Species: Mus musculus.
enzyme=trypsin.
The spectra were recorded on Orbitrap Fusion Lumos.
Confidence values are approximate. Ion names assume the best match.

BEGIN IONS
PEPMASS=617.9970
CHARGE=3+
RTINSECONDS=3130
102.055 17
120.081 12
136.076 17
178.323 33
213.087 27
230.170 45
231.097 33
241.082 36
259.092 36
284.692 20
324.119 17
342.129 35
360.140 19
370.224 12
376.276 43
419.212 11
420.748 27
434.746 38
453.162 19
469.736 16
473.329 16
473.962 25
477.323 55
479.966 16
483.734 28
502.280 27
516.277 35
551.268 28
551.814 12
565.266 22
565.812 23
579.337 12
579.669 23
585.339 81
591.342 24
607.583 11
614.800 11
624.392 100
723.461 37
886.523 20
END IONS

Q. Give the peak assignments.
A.
y1	376.28
y2	477.32
y3	624.39
y4	723.46
y5	886.52
b5++	419.21
b6++	483.73
b7++	565.27
b8++	614.80
b3-H3PO4++	284.69
b5-H3PO4++	370.22
b6-H3PO4++	434.75
b7-H3PO4++	516.28
b8-H3PO4++	565.81
prec-H3PO4+++	585.34
E immonium	102.06
F immonium	120.08
Y immonium	136.08
cleaved tag	230.17

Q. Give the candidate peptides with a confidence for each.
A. (tmt)-RLS(ph)GNEYVFTK(tmt)
P(correct): 99%

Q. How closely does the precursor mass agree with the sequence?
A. By calculation the m/z is 617.9972, which means an error of -0.3 ppm.

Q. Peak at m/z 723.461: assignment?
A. m/z 723.461 is y4: the last 4 residues (VFTK), charge 1+.